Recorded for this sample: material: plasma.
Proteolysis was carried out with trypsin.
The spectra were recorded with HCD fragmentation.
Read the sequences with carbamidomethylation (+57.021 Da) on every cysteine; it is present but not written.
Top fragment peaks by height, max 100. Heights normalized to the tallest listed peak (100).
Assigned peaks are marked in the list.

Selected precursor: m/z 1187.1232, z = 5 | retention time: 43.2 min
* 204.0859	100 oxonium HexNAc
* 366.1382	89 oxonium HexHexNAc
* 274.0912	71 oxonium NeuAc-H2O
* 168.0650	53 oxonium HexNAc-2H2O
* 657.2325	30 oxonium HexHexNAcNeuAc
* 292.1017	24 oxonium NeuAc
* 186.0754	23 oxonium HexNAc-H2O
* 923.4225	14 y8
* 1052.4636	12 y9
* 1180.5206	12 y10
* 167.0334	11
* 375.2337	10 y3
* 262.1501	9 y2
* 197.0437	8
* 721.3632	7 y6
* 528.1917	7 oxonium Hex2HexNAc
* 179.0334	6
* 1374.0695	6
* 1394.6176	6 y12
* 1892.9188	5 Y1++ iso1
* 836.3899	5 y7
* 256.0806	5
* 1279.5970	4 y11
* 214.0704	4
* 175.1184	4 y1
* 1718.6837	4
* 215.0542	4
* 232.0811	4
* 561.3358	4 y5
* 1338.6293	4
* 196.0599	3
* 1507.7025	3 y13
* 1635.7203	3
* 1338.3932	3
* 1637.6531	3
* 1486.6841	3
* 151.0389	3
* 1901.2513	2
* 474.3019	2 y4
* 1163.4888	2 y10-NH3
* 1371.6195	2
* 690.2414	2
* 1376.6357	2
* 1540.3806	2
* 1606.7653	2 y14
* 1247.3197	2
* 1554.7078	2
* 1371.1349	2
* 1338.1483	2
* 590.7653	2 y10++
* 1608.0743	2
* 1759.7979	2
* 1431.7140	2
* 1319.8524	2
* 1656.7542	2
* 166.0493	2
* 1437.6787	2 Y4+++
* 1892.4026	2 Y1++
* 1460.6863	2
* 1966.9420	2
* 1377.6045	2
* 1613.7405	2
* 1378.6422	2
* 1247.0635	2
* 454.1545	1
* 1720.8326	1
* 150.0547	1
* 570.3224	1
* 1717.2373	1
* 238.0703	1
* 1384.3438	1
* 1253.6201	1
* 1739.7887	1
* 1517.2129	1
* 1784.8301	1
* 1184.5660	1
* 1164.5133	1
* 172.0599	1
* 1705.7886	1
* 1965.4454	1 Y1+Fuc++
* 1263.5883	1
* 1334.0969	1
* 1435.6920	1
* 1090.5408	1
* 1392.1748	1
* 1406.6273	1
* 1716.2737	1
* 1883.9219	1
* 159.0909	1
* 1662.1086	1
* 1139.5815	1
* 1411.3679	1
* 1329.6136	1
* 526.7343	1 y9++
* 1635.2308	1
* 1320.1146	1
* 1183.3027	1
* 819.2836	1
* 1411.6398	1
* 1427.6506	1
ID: IADAHLDRVEN(HexNAc4Hex5Fuc1NeuAc2)TTVYYLVLDVQESDCSVLSR
Confidence: 90%
Mods: an N-glycan of composition HexNAc4Hex5Fuc1NeuAc2 on N11
Chemical formula: C244H392N48O119S
Mass error: -0.4 ppm
Matched intensity: 77%
Bonds covered: 14 of 30
Observed mass: 5930.580 Da
Order not fixed by the main ion series: I1-L17